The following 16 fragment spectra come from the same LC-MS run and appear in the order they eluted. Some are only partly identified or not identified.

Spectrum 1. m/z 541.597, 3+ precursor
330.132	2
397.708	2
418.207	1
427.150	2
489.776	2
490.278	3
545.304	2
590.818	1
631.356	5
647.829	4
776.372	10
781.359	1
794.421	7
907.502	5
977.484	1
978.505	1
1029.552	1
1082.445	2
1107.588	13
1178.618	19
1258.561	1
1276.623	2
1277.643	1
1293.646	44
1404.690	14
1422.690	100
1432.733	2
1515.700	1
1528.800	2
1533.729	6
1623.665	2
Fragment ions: 418.207 is y_4; 631.356 is y_6 +K[+14.0157]A; 794.421 is y_7 +Y; 397.708 is y_7++; 907.502 is y_8 +L; 489.776 is y_9++ +A; 1107.588 is y_10 +E; 1178.618 is y_11 +A; 1293.646 is y_12 +D; 1422.690 is y_13 +E; 776.372 is y_14++ +E; 330.132 is b_3 +AEE; 1276.623 is y_12-NH3; 1404.690 is y_13-H2O; 1533.729 is y_14-H2O; 427.150 is b_4-H2O
Interpretation: AEEDAEALYK[+14.0157]AGEGR
Certainty: 80%

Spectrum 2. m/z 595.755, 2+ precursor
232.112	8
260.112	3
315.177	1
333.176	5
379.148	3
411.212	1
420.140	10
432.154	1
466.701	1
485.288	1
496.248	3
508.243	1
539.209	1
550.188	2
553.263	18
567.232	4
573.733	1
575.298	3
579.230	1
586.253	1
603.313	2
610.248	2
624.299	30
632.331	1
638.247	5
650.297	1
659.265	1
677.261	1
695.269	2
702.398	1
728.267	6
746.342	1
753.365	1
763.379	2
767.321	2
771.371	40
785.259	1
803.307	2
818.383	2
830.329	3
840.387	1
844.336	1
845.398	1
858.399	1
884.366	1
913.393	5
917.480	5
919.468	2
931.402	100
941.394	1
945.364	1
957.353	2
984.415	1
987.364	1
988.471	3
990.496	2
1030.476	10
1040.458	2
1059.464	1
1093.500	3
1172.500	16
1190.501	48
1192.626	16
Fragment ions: 333.176 is y_3 +EGK; 496.248 is y_4 +Y; 553.263 is y_5 +G; 624.299 is y_6 +A; 771.371 is y_7 +F; 931.402 is y_8 +C[+57.0215]; 1030.476 is y_9 +V; 420.140 is b_3 +C[+57.0215]VC[+57.0215]; 638.247 is b_5 +FA; 695.269 is b_6 +G; 987.364 is b_8 +YE; 753.365 is y_7-H2O; 913.393 is y_8-H2O; 677.261 is b_6-H2O; 232.112 is a_2; 610.248 is a_5; 1190.501 is prec; 379.148 is internal-C[+57.0215]FA
Interpretation: C[+57.0215]VC[+57.0215]FAGYEGK
Certainty: 99%

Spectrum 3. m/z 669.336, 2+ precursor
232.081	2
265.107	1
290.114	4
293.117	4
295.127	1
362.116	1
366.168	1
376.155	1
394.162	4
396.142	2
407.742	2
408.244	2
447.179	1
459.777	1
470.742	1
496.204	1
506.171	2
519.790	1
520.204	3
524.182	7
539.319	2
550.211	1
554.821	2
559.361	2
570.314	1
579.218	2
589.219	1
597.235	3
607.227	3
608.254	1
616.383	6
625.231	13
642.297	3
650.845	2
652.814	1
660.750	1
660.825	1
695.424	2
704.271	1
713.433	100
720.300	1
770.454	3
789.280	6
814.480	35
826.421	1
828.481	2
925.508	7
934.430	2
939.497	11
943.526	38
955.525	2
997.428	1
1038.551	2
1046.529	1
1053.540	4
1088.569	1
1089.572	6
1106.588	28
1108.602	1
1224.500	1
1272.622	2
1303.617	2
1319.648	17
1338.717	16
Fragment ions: 559.361 is y_5; 616.383 is y_6 +G; 713.433 is y_7 +P; 814.480 is y_8 +T; 407.742 is y_8++; 943.526 is y_9 +E; 1106.588 is y_10 +Y; 524.182 is b_4; 625.231 is b_5 +T; 695.424 is y_7-H2O; 925.508 is y_9-H2O; 1088.569 is y_10-H2O; 1089.572 is y_10-NH3; 506.171 is b_4-H2O; 607.227 is b_5-H2O; 704.271 is b_6-H2O; 597.235 is a_5; 660.825 is prec-NH3++; 293.117 is internal-YE; 394.162 is internal-YET; 539.319 is internal-PGGTIL
Interpretation: GC[+71.0371]YETPGGTILR
Certainty: 75%

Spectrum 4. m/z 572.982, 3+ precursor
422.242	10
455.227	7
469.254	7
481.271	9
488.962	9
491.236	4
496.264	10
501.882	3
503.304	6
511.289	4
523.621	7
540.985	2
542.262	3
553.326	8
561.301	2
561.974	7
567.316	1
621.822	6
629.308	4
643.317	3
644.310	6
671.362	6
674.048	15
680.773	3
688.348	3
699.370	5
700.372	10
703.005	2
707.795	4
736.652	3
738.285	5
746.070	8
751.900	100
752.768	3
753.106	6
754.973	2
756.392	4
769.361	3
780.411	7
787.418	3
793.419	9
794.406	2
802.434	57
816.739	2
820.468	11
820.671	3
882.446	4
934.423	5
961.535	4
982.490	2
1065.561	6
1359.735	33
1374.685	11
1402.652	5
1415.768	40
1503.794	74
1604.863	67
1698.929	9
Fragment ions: 422.242 is y_3 +QFK; 961.535 is y_8; 481.271 is y_8++; 1415.768 is y_13; 751.900 is y_14++ +S; 802.434 is y_15++ +T; 756.392 is b_8; 982.490 is b_10 +PQ[+0.9840]; 503.304 is y_4-H2O; 671.362 is y_12-NH3++; 699.370 is y_13-H2O++; 793.419 is y_15-H2O++
Interpretation: ITSGPGDKPQ[+0.9840]ITVQFK
Certainty: 45%

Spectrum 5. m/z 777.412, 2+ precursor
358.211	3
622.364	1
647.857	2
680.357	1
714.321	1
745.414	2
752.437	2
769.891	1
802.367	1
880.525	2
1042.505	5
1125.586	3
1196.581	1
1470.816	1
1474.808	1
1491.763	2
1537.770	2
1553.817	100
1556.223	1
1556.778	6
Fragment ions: 358.211 is y_4; 880.525 is y_9; 802.367 is b_6; 1125.586 is b_9 +PLL; 745.414 is prec-CH4SO++; 1553.817 is prec
Interpretation: M[+15.9949]LHM[+31.9898]IQPLLAPGGK
Certainty: 40%

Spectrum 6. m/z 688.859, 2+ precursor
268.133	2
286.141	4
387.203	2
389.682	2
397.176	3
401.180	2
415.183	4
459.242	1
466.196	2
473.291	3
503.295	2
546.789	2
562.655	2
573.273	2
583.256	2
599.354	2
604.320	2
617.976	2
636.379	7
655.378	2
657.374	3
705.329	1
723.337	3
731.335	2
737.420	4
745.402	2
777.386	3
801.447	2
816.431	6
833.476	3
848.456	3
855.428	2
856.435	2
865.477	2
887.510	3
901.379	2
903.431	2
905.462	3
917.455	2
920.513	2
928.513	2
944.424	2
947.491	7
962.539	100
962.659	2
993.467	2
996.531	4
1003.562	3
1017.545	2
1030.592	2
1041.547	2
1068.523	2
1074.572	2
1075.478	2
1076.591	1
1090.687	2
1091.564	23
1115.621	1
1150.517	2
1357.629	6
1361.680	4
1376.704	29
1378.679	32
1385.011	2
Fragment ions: 636.379 is y_6; 737.420 is y_7 +T; 865.477 is y_8 +Q; 962.539 is y_9 +P; 1091.564 is y_10 +Q[+0.9840]; 286.141 is b_3 +EGV; 415.183 is b_4 +Q[+0.9840]; 848.456 is y_8-NH3; 268.133 is b_3-H2O; 397.176 is b_4-H2O; 723.337 is b_7-H2O; 1376.704 is prec
Interpretation: EGVQ[+0.9840]PQTYGIGVK
Certainty: 90%

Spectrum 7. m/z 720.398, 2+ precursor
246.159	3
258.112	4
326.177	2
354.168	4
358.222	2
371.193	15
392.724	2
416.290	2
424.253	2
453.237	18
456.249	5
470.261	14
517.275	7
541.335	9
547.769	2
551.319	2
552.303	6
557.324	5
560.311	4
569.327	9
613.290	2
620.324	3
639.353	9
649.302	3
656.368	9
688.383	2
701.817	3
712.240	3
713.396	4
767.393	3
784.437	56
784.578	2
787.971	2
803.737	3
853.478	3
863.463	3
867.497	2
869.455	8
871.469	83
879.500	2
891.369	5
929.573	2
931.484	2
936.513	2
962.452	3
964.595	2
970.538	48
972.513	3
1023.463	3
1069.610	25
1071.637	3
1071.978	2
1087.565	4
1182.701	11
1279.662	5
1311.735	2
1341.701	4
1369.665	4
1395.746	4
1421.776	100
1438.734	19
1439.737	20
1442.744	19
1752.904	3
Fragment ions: none made
Interpretation: none found

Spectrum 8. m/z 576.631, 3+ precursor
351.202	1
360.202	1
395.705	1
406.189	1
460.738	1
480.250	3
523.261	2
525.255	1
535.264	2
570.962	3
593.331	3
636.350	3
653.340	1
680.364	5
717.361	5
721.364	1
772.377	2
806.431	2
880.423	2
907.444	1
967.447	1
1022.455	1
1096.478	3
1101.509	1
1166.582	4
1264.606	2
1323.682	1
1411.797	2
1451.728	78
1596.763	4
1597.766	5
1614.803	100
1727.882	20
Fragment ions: 351.202 is y_3 +FGK; 480.250 is y_4 +E; 593.331 is y_5 +L; 680.364 is y_6 +S; 535.264 is y_10++; 1166.582 is y_11 +P; 1451.728 is y_13 +Q[+0.9840]R; 1614.803 is y_14 +Y; 806.431 is b_6; 460.738 is b_8++ +GG; 395.705 is y_7-H2O++; 653.340 is y_12-NH3++; 717.361 is y_13-H2O++; 1596.763 is y_14-H2O; 1597.766 is y_14-NH3; 570.962 is prec-NH3+++; 1727.882 is prec
Interpretation: IYQ[+0.9840]RPFGGQSLEFGK
Certainty: 85%

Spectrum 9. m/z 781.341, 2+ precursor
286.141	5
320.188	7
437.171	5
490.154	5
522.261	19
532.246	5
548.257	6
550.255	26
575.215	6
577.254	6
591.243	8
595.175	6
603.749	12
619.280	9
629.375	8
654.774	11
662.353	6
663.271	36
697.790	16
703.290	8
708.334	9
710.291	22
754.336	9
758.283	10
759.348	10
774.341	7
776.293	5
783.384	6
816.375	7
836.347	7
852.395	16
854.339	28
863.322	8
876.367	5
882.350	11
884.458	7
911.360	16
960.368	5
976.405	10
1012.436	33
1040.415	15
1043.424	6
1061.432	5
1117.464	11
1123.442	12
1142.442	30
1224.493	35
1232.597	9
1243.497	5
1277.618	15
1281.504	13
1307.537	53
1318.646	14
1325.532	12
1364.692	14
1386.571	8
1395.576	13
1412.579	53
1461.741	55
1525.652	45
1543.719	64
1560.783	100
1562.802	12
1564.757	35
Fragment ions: 320.188 is y_3 +TSL; 708.334 is y_7; 852.395 is y_9 +GS; 1012.436 is y_10 +C[+57.0215]; 437.171 is b_4; 550.255 is b_5 +I; 710.291 is b_6 +C[+57.0215]; 854.339 is b_8 +GS; 911.360 is b_9 +G; 1040.415 is b_10 +E; 532.246 is b_5-H2O; 836.347 is b_8-H2O; 1123.442 is b_11-H2O; 1224.493 is b_12-H2O; 1325.532 is b_13-H2O; 1412.579 is b_14-H2O; 522.261 is a_5; 286.141 is internal-DGI
Interpretation: YTDGIC[+57.0215]GSGETTTSL
Certainty: 99%

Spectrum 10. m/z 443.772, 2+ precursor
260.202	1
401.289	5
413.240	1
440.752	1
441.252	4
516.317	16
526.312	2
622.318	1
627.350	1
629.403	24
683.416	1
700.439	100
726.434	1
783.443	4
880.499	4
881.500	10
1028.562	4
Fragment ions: 401.289 is y_3 +IIR; 516.317 is y_4 +D; 629.403 is y_5 +L; 700.439 is y_6 +A; 683.416 is y_6-NH3; 413.240 is internal-ALDI
Interpretation: SVALDIIR
Certainty: 99%

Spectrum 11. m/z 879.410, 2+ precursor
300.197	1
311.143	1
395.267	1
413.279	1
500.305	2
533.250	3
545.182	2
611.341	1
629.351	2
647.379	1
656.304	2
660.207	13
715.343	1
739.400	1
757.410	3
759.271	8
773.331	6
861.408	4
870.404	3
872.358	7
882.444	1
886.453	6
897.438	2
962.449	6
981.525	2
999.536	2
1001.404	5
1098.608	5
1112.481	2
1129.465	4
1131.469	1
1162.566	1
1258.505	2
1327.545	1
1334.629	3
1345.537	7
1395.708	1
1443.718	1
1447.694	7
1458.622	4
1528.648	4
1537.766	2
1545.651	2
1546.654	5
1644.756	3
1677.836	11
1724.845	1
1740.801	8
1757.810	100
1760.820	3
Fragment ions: 533.250 is y_5; 861.408 is y_8 +EQA; 962.449 is y_9 +T; 1162.566 is y_11 +SI; 1334.629 is y_13 +GD; 1447.694 is y_14 +I; 311.143 is b_2 +YF; 897.438 is b_8; 715.343 is y_14-H2O++; 870.404 is prec-H2O++
Interpretation: YFIGDSITEQASDPSK
Certainty: 75%

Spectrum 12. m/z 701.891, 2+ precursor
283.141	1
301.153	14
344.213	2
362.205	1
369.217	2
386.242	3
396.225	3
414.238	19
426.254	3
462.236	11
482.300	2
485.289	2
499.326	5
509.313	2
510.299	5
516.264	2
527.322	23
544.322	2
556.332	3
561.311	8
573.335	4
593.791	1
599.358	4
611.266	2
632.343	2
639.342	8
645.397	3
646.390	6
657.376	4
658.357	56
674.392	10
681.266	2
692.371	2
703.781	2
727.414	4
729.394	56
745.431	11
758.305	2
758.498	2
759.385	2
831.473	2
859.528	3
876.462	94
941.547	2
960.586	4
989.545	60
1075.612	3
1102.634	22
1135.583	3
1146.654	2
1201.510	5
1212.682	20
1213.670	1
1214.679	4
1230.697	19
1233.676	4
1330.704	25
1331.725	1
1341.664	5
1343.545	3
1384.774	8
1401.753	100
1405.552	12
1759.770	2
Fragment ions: 362.205 is y_4; 645.397 is y_7 +GLL; 859.528 is y_9 +TL; 960.586 is y_10 +T; 1075.612 is y_11 +D; 1146.654 is y_12 +A; 1233.676 is y_13 +S; 1330.704 is y_14 +P; 692.371 is prec-H2O++
Interpretation: APSADTTLGLLGTGK isolated at M+1
Certainty: 70%

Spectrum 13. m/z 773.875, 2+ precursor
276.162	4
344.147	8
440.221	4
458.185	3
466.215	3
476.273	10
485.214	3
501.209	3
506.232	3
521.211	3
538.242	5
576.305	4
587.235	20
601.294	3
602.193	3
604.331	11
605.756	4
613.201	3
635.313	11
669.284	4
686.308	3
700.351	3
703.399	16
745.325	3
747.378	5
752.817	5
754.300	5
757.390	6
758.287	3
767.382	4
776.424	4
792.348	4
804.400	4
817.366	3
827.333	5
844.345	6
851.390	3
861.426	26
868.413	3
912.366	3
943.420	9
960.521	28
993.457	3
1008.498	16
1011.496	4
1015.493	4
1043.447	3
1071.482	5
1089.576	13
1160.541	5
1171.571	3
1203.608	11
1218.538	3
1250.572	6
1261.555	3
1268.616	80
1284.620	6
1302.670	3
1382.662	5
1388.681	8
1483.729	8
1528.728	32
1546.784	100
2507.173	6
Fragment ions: 476.273 is y_4; 604.331 is y_5 +Q; 703.399 is y_6 +V; 960.521 is y_8 +WA; 1089.576 is y_9 +E; 1203.608 is y_10 +N; 1302.670 is y_11 +V; 344.147 is b_3 +DEV; 458.185 is b_4 +N; 587.235 is b_5 +E; 844.345 is b_7 +WA; 943.420 is b_8 +V; 1071.482 is b_9 +Q; 700.351 is b_12++ +SIK; 827.333 is b_7-NH3; 1382.662 is b_12-NH3; 501.209 is internal-NEWA
Interpretation: DEVNEWAVQSIKE
Certainty: 99%

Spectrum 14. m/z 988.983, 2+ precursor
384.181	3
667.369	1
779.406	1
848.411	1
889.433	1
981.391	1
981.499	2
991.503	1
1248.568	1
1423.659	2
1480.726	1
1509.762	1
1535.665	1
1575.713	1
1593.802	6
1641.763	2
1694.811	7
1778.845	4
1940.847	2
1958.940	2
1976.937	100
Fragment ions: 384.181 is y_3 +TTY; 667.369 is y_6 +LGI; 1423.659 is b_13; 1694.811 is b_16 +GIT; 1778.845 is b_17-NH3; 889.433 is b_17-H2O++; 1976.937 is prec
Interpretation: YTAGQSC[+57.0215]ADDKLLGITTY
Certainty: 85%

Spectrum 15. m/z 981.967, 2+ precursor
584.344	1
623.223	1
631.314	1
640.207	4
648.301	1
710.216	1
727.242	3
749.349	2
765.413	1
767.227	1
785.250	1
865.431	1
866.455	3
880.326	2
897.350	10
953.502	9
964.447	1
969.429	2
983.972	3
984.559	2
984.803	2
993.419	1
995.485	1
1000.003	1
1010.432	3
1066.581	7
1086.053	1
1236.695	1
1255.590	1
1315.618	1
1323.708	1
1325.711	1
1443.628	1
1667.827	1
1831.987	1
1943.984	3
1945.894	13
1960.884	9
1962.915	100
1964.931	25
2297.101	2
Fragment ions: 765.413 is y_6; 866.455 is y_7 +T; 953.502 is y_8 +S; 1066.581 is y_9 +L; 1236.695 is y_11 +GL; 1323.708 is y_12 +S; 640.207 is b_5; 727.242 is b_6 +S; 897.350 is b_8 +GL; 1010.432 is b_9 +L; 710.216 is b_6-NH3; 767.227 is b_7-NH3; 880.326 is b_8-NH3; 993.419 is b_9-NH3; 1962.915 is prec
Interpretation: C[+57.0215]SDNYSGLLSTDQIVYK
Certainty: 90%

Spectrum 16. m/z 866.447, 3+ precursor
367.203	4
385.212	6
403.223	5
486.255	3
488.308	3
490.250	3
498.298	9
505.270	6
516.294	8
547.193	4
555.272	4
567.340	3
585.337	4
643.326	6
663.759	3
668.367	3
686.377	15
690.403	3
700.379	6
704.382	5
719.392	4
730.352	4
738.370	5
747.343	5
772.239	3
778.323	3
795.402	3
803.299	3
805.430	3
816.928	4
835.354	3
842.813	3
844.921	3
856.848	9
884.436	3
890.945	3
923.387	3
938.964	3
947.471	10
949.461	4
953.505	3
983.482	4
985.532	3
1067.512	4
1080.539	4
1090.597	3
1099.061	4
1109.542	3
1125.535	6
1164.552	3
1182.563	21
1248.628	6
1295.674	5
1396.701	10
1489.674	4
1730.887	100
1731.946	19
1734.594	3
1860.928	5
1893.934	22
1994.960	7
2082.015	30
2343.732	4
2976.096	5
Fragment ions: 505.270 is y_5; 719.392 is y_7 +TI; 953.505 is y_9 +FS; 1125.535 is y_11 +DG; 1182.563 is y_12 +G; 1396.701 is y_14 +TL; 1893.934 is y_19; 947.471 is y_19++; 1994.960 is y_20 +T; 2082.015 is y_21 +S; 403.223 is b_4; 516.294 is b_5 +I; 704.382 is b_7 +ST; 1164.552 is y_12-H2O; 938.964 is y_19-NH3++; 385.212 is b_4-H2O; 498.298 is b_5-H2O; 686.377 is b_7-H2O; 1860.928 is b_19-H2O; 488.308 is a_5
Interpretation: SITTISTPNQGTTLGDGFSTIGDSVK
Certainty: 90%

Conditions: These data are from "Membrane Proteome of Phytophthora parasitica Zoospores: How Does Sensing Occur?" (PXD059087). Sample from Phytophthora nicotianae. The study asks which membrane proteins of Phytophthora parasitica zoospores could mediate environmental sensing, and whether they are polarized between flagella and cell body. Flagella and cell bodies were separated by vortexing, enriched for membrane proteins, gel-fractionated into bands and analysed by label-free LC-MS/MS in four biological replicates per fraction. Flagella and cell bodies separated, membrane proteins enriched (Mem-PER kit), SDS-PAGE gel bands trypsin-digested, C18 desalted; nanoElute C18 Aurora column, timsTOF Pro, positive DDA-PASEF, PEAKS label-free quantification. Sample details: material: zoospore flagella membrane fraction; time: zoospore stage; medium: V8 liquid medium, then 2% water agar for 7 days, zoospores released in water; extract: membrane-enriched (Mem-PER), SDS-PAGE gel band in-gel tryptic digest. Peptides were generated by digestion with trypsin. The measurements were made on timsTOF Pro.